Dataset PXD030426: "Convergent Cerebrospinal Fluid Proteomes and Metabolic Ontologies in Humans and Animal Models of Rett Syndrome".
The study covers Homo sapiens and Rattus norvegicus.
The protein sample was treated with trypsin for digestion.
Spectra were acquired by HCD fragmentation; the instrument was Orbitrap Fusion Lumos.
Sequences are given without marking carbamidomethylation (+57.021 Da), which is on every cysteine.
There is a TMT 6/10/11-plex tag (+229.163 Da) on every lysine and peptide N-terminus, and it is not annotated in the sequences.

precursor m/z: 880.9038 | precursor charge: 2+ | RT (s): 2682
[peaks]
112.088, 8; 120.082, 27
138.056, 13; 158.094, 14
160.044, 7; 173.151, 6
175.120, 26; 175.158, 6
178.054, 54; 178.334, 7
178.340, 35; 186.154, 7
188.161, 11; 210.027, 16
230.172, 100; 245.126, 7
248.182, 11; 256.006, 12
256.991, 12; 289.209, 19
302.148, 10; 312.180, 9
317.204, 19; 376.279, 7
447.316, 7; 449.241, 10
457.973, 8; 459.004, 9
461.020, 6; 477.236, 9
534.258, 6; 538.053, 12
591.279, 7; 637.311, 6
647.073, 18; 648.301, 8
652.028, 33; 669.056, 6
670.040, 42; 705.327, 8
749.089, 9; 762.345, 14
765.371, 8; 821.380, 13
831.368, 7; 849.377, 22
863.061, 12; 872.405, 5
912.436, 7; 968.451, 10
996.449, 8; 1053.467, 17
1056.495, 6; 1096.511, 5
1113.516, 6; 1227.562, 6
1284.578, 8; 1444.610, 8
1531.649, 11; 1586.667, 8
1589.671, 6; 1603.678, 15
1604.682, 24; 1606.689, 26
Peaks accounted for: 112.088 -> R-17 immonium; 120.082 -> F immonium; 158.094 -> y1-17; 175.120 -> y1; 230.172 -> tag ion; 245.126 -> y2-17; 289.209 -> a1; 302.148 -> y3-17; 317.204 -> b1; 449.241 -> a2; 477.236 -> b2; 534.258 -> b3; 591.279 -> b4; 637.311 -> y7; 648.301 -> b5; 705.327 -> b6; 762.345 -> b7; 765.371 -> y9; 821.380 -> a8; 831.368 -> b8-18; 849.377 -> b8; 912.436 -> y10; 968.451 -> a9; 996.449 -> b9; 1053.467 -> b10; 1056.495 -> y12; 1113.516 -> y13; 1227.562 -> y15; 1284.578 -> y16; 1444.610 -> y17
Peptide: SCGGGGGSFGAGGGFGSR, confident
Elemental formula: C69[13C]4H110N23[15N]O25S; Theoretical neutral mass: 1759.7899 Da; Mass error: +1.8 ppm; Matched intensity: 47%; Backbone bonds with an ion: 12 of 17; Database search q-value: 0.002; From protein: Keratin, type II cytoskeletal 1 (KRT1, P04264); Protein positions: 48-65; Taxon: Homo sapiens; Measured neutral mass: 1759.793 Da; Stretches of unproven order: G12-S17